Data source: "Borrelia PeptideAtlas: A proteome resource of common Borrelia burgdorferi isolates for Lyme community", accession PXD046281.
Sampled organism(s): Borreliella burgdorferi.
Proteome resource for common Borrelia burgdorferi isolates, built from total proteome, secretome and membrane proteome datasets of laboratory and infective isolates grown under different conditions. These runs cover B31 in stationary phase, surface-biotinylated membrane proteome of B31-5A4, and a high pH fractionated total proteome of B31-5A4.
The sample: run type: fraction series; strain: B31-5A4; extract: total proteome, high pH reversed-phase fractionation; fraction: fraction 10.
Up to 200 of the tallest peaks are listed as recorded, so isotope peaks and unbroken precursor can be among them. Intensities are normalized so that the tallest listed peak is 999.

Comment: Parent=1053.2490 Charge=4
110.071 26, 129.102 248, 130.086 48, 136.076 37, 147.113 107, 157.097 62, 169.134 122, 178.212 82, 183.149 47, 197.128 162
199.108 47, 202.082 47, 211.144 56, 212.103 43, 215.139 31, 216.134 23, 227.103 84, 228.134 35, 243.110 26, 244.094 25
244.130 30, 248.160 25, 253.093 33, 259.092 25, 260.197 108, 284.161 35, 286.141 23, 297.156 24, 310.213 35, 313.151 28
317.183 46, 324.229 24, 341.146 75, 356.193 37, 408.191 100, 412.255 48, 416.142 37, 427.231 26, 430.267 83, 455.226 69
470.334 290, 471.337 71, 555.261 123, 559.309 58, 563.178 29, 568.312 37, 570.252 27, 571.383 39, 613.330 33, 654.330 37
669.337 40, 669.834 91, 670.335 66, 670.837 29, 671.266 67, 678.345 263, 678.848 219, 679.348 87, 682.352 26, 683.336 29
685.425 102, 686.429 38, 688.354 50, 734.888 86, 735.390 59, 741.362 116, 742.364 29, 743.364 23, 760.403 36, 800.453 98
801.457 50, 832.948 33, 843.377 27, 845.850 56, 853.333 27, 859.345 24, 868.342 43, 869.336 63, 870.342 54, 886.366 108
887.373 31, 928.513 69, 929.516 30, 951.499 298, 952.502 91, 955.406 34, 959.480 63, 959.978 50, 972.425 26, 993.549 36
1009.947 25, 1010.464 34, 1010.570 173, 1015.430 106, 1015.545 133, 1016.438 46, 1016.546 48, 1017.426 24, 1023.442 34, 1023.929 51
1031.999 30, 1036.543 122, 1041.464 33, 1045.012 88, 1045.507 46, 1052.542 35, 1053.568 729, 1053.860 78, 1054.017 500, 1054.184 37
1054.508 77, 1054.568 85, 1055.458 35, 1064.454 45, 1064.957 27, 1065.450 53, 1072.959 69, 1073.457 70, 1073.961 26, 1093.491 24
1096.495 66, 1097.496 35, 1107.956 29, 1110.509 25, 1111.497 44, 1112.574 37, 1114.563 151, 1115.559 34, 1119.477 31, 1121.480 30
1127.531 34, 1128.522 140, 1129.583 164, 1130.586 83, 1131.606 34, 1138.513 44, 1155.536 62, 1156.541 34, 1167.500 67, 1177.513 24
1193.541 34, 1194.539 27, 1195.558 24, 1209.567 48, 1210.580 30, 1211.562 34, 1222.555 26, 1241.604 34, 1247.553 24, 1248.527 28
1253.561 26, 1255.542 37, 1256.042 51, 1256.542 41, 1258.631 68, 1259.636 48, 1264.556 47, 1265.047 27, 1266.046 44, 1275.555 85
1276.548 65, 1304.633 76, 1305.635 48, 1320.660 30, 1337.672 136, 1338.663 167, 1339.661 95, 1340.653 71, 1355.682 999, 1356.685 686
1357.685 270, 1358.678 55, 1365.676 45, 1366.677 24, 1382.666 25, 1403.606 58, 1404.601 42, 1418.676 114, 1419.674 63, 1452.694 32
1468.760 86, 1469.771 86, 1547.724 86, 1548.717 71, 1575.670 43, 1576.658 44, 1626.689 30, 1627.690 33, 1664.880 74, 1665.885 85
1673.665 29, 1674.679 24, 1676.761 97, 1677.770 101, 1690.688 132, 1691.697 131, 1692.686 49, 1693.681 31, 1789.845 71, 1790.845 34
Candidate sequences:
- GVEENNKDELM[Oxidation]QGDDPNSGVINSSPVLPENSQDNTPILK (prob. 99%)
Modifications: oxidation on M11
Molecular formula: C174H281N49O70S
Share of listed intensity explained: 57%
Cleavages seen: 22 of 38
Order not fixed by the main ion series: G1-V2, E4-E9, G13-D14, P16-V20, I21-S24, P25-V26, P36-I37
What each peak is: y12 = 1355.682, y12 iso1 = 1356.685, y4 = 470.334, y12 iso2 = 1357.685, y12++ = 678.345, a2 = 129.102, y12++ iso1 = 678.848, y12-NH3 = 1338.663, y10 = 1129.583, int(PV) = 197.128, b10 = 1128.522, y12-H2O = 1337.672, y9 = 1015.545, b15 = 1690.688, b15 iso1 = 1691.697, int(PV-CO) = 169.134, y2 = 260.197, y1 = 147.113, b9 = 1015.430, y6 = 685.425, y7 = 800.453, y12-NH3 iso1 = 1339.661, y12-NH3++ = 669.834, y12++ iso2 = 679.348, y13++ = 734.888, y13 iso1 = 1469.771, y13 = 1468.760, b11 = 1275.555, y15 iso1 = 1665.885, int(PE) = 227.103, y10 iso1 = 1130.586, int(PEN) = 341.146, y15 = 1664.880, y12-NH3 iso2 = 1340.653, y4 iso1 = 471.337, b20++ iso1 = 1073.457, y8 = 928.513, int(PNSGV) = 455.226, b20++ = 1072.959, y11 = 1258.631, int(PENSQD) = 671.266, y12-NH3++ iso1 = 670.335, b11 iso1 = 1276.548, b2 = 157.097, y13++ iso1 = 735.390, b12 = 1403.606, b15++ = 845.850, int(LP) = 211.144, y12 iso3 = 1358.678, b20-NH3++ iso2 = 1065.450, y7 iso1 = 801.457, b15 iso2 = 1692.686, y9 iso1 = 1016.546, y11 iso1 = 1259.636, y1-NH3 = 130.086, int(NS) = 202.082, int(TP) = 199.108, b24-H2O++ = 1264.556, int(LP-CO) = 183.149, b9 iso1 = 1016.438, b20-NH3++ = 1064.454, b10-NH3 = 1111.497, b14 iso1 = 1576.658, b14 = 1575.670, int(PN) = 212.103, b12 iso1 = 1404.601, y12-H2O++ = 669.337, y5 = 571.383, y6 iso1 = 686.429, y10-NH3 = 1112.574, int(QGDD) = 416.142, int(PNSGVI) = 568.312, int(SPV) = 284.161, int(IN) = 228.134, int(PVL) = 310.213, b11-CH4SO = 1211.562, y11-NH3 = 1241.604, y10 iso2 = 1131.606, y15++ = 832.948, b15-CH4SO iso1 = 1627.690, b15 iso3 = 1693.681, y8 iso1 = 929.516, b15-CH4SO = 1626.689, int(KD) = 244.130, b15-NH3 = 1673.665, y12-NH3++ iso2 = 670.837, int(NTP) = 313.151, b24-H2O++ iso1 = 1265.047, b20-NH3++ iso1 = 1064.957, b20++ iso2 = 1073.961, int(EN) = 244.094, b10-H2O = 1110.509, int(EE) = 259.092, a11 = 1247.553, b22-H2O++ = 1177.513, b15-NH3 iso1 = 1674.679, b9 iso2 = 1017.426, int(PIL) = 324.229, int(KD-CO) = 216.134, b3 = 286.141